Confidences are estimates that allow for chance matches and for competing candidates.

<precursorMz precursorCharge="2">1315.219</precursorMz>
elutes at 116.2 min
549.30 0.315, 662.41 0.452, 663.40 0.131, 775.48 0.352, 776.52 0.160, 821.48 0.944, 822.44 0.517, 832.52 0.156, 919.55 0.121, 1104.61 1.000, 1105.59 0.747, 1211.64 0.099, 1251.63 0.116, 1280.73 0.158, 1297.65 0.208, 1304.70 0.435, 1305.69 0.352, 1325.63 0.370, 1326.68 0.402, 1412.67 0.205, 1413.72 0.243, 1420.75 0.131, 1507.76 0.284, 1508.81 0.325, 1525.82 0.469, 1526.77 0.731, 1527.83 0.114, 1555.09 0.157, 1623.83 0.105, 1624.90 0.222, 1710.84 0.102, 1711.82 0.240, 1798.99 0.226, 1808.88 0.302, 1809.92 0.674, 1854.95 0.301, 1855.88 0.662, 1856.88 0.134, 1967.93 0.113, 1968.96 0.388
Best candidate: [TMT6plex]-GVYIIGSSGFDSIPADLGVIYTR
Confidence: 0.90
Modified residues: a TMT 6/10/11-plex tag on the N-terminus
Intensity explained: 62%
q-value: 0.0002
Source protein: Saccharopine dehydrogenase-like oxidoreductase (SCCPDH, Q8NBX0)
Position in protein: 145-167
Species: Homo sapiens
Observed mass: 2628.423 Da
Ion assignments:
549.30 0.315 = b_3, 662.41 0.452 = b_4, 663.40 0.131 = b_4+i, 775.48 0.352 = b_5, 776.52 0.160 = b_5+i, 821.48 0.944 = y_7, 822.44 0.517 = y_7+i, 832.52 0.156 = b_6, 919.55 0.121 = b_7, 1104.61 1.000 = y_10, 1105.59 0.747 = y_10+i, 1211.64 0.099 = n/a, 1251.63 0.116 = n/a, 1280.73 0.158 = n/a, 1297.65 0.208 = a_11, 1304.70 0.435 = y_12, 1305.69 0.352 = y_12+i, 1325.63 0.370 = b_11, 1326.68 0.402 = n/a, 1412.67 0.205 = b_12, 1413.72 0.243 = n/a, 1420.75 0.131 = n/a, 1507.76 0.284 = b_13-18, 1508.81 0.325 = n/a, 1525.82 0.469 = b_13, 1526.77 0.731 = n/a, 1527.83 0.114 = n/a, 1555.09 0.157 = n/a, 1623.83 0.105 = y_15, 1624.90 0.222 = n/a, 1710.84 0.102 = y_16, 1711.82 0.240 = n/a, 1798.99 0.226 = n/a, 1808.88 0.302 = b_16, 1809.92 0.674 = n/a, 1854.95 0.301 = y_18, 1855.88 0.662 = n/a, 1856.88 0.134 = n/a, 1967.93 0.113 = y_19, 1968.96 0.388 = n/a

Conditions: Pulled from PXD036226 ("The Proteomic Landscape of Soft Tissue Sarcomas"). Organism of origin: Homo sapiens. Conditions of this sample: material: formalin-fixed paraffin-embedded tumour tissue; clinical group: soft tissue sarcoma; mixed: 10 sarcoma patient samples plus pooled reference; fraction: high-pH fraction 05. The protease here was trypsin. For these measurements the instrument was Orbitrap Fusion Lumos and fragmentation was done by CID. Expect fragment mass errors of up to 0.5 m/z.